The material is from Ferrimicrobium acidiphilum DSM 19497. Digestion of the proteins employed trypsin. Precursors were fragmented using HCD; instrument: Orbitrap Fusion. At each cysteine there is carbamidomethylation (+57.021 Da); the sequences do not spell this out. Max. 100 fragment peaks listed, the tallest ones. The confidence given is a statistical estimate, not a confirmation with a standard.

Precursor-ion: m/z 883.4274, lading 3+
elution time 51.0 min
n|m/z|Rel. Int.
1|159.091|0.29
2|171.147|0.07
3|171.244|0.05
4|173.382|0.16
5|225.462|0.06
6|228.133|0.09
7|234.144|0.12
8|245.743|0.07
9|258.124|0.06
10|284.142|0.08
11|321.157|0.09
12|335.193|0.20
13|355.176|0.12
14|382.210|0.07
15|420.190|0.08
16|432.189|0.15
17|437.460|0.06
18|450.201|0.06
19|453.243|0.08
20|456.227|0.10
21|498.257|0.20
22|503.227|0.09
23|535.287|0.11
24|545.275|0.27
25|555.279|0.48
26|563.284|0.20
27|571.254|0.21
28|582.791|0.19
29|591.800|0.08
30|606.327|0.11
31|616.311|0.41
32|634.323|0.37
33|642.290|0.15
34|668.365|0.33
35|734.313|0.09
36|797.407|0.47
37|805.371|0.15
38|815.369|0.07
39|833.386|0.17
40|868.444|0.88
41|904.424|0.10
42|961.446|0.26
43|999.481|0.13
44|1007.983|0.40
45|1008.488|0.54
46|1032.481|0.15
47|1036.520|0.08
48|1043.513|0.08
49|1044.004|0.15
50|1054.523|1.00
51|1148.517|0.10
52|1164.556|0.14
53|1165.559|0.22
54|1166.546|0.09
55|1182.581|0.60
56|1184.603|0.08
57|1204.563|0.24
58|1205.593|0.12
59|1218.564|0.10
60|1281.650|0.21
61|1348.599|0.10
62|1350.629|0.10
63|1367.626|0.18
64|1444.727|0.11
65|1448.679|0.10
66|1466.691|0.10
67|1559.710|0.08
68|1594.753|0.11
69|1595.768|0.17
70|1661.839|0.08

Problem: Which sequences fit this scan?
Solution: AGGYTIAPWATDYVQWAELGYTSK (secure)

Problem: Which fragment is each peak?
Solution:
1054.523: y9
868.444: y8
1182.581: y10
1008.488: y17²⁺ M+1
555.279: y5
797.407: y7
616.311: b7-H2O
1007.983: y17²⁺
634.323: b7
668.365: y6
159.091: imm W
545.275: b6-H2O
1204.563: b12
1165.559: y10-NH3
571.254: internal PWATD
1281.650: y11
498.257: y4
335.193: y3
563.284: b6
582.791: y10-H2O²⁺
1367.626: b13
1595.768: b15 M+1
432.189: b5-H2O
1164.556: y10-H2O
999.481: y17-NH3²⁺
355.176: internal APW
234.144: y2
1594.753: b15
606.327: a7
1444.727: y12
535.287: a6
1466.691: b14
456.227: internal PWAT
1448.679: b14-H2O
734.313: internal PWATDY
228.133: internal VQ
1043.513: y18²⁺
1036.520: y9-H2O
284.142: internal PW
591.800: y10²⁺
450.201: b5
258.124: internal WA

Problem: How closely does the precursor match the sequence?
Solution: The expected m/z is 883.4271, making the error +0.3 ppm.